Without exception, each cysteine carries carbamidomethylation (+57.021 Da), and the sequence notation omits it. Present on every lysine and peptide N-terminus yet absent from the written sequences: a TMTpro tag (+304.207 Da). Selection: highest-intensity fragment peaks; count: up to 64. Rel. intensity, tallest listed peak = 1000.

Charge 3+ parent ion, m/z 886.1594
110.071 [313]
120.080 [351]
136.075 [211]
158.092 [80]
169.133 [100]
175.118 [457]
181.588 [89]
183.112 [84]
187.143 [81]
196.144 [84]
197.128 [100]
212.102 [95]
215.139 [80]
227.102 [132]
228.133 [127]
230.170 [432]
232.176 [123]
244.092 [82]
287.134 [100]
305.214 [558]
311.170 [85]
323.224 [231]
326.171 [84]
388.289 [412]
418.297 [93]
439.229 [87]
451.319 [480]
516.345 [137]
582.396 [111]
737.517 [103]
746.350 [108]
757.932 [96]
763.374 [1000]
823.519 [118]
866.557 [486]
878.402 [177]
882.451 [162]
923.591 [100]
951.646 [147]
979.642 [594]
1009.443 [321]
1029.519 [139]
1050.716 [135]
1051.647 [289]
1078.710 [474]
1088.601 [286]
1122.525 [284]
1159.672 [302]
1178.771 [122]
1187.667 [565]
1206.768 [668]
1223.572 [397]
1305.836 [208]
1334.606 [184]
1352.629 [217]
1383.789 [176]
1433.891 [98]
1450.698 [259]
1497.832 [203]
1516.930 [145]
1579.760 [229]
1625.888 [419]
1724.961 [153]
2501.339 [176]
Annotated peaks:
ion	m/z
y1	175.118
y6	763.374
y7	878.402
y8	1009.443
y9	1122.525
y10	1223.572
y12	1450.698
b1	737.517
b2	866.557
b3	979.642
b4	1078.710
b5	1206.768
b6	1305.836
b7	1433.891
y1-NH3	158.092
y2-NH3	287.134
y6-NH3	746.350
y11-NH3	1334.606
b8-H2O	1516.930
a3	951.646
a4	1050.716
a5	1178.771
int TL-CO	187.143
int TL-H2O	197.128
int TL	215.139
int VQ	228.133
cleaved tag	305.214
Call: KELVQVQTLMDNMTLER
Confidence in the match: very strong
Elemental formula: C102[13C]14H200N26[15N]4O35S2
Error: -0.8 ppm
Explained intensity: 50%
Bonds covered: 12 of 16
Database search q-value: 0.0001
Neutral mass: 2655.456 Da

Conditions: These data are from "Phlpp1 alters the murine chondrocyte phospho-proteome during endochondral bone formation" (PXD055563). Taxon: Mus musculus. Conditions of this sample: material: chondrocytes; extract: total protein (unenriched); fraction: 12. Peptides were produced with trypsin as the protease. What were the spectra measured on? Orbitrap Fusion Lumos.